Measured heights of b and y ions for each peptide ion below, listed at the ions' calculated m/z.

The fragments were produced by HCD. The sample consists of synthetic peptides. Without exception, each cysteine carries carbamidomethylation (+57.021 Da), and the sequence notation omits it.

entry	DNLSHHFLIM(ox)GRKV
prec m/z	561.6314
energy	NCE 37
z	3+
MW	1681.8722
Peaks
pk 118.086 3 = y1
pk 230.077 100 = b2
pk 246.181 5 = y2
pk 303.673 4 = y5++
pk 343.161 5 = b3
pk 352.659 4 = b6++
pk 360.215 10 = y6++
pk 402.282 2 = y3
pk 416.757 3 = y7++
pk 426.193 18 = b7++
pk 459.304 37 = y4
pk 482.735 7 = b8++
pk 490.292 5 = y8++
pk 558.821 29 = y9++
pk 567.252 9 = b5
pk 606.339 50 = y5
pk 627.350 12 = y10++
pk 670.866 19 = y11++
pk 704.311 34 = b6
pk 719.423 36 = y6
pk 727.408 12 = y12++
pk 784.430 3 = y13++
pk 832.507 18 = y7
pk 851.379 18 = b7
pk 964.464 9 = b8
pk 979.576 25 = y8
pk 1116.635 10 = y9
END

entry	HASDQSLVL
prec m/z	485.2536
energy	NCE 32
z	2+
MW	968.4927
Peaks
pk 132.102 23 = y1
pk 209.103 19 = b2
pk 231.170 30 = y2
pk 270.114 5 = b5++
pk 296.135 3 = b3
pk 313.630 9 = b6++
pk 411.162 15 = b4
pk 539.221 27 = b5
pk 626.253 100 = b6
pk 739.337 80 = b7
pk 838.405 14 = b8
END

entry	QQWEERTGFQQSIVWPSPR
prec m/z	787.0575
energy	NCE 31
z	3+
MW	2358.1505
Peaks
pk 175.119 12 = y1
pk 228.632 4 = y4++
pk 257.124 25 = b2
pk 272.172 11 = y2
pk 321.672 3 = y5++
pk 359.204 7 = y3
pk 443.204 3 = b3
pk 456.257 98 = y4
pk 642.336 80 = y5
pk 645.797 4 = b10++
pk 741.404 96 = y6
pk 753.342 3 = b12++
pk 829.942 11 = y14++
pk 854.488 32 = y7
pk 894.463 24 = y15++
pk 941.520 42 = y8
pk 958.984 30 = y16++
pk 1015.459 2 = b8
pk 1044.500 4 = b17++
pk 1052.024 100 = y17++
pk 1069.579 19 = y9
pk 1116.053 4 = y18++
pk 1162.528 8 = b9
pk 1197.637 3 = y10
pk 1290.586 4 = b10
END

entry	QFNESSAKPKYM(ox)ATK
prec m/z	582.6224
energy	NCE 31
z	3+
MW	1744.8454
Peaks
pk 147.113 30 = y1
pk 248.160 7 = y2
pk 276.134 13 = b2
pk 319.198 8 = y3
pk 427.726 50 = y7++
pk 466.233 6 = y4
pk 491.773 14 = y8++
pk 527.292 10 = y9++
pk 570.808 40 = y10++
pk 614.324 100 = y11++
pk 629.296 15 = y5
pk 678.845 39 = y12++
pk 735.867 90 = y13++
pk 749.853 4 = b13++
pk 757.391 5 = y6
pk 800.377 10 = b14++
pk 809.401 21 = y14++
pk 854.444 73 = y7
pk 982.539 4 = y8
pk 1053.576 2 = y9
END

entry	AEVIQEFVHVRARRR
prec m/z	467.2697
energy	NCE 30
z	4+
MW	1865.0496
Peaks
pk 175.119 8 = y1
pk 201.087 47 = b2
pk 300.155 10 = b3
pk 399.579 6 = y9+++
pk 442.594 10 = y10+++
pk 475.797 2 = y7++
pk 485.280 55 = y11+++
pk 522.974 82 = y12+++
pk 525.331 2 = y8++
pk 555.997 100 = y13+++
pk 598.865 4 = y9++
pk 599.011 15 = y14+++
pk 663.387 6 = y10++
pk 727.416 9 = y11++
pk 783.958 1 = y12++
END